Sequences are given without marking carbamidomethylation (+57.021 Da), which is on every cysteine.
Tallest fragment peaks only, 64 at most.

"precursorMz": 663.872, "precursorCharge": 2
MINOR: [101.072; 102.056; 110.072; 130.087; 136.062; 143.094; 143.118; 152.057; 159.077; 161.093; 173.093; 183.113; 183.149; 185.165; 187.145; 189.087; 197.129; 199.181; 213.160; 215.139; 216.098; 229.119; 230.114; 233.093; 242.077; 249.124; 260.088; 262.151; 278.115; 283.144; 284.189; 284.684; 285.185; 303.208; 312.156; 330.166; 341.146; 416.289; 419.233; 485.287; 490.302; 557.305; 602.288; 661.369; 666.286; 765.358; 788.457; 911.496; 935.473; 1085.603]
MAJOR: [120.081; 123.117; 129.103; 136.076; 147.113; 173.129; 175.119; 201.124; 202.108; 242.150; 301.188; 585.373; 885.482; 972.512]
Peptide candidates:
* AGLLSGQDPLLSR: high
Mods: none; Molecular formula: C57H99N17O19; Calculated monoisotopic mass: 1325.7303 Da; Matched intensity: 18%; Bond coverage: 6 of 12; Source protein: RNA pol II accessory factor, Cdc73 family protein (Esi_0022_0161, D8LIK5); Position in protein: 151-163; Protein's organism: Ectocarpus siliculosus
Annotation: a2 at 101.072, y1 at 175.119, b3 at 242.150, y2 at 262.151, y5 at 585.373, y8 at 885.482, y9 at 972.512, y10 at 1085.603

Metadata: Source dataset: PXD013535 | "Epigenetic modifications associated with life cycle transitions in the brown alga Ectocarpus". Source species: Ectocarpus siliculosus. Sample conditions: strain: Ec32; material: histones from isolated nuclei; extract: acid-extracted histones, SDS-PAGE gel band, protease digest. The protein sample was treated with trypsin for digestion. Acquisition details: instrument Q Exactive HF-X, fragmentation HCD.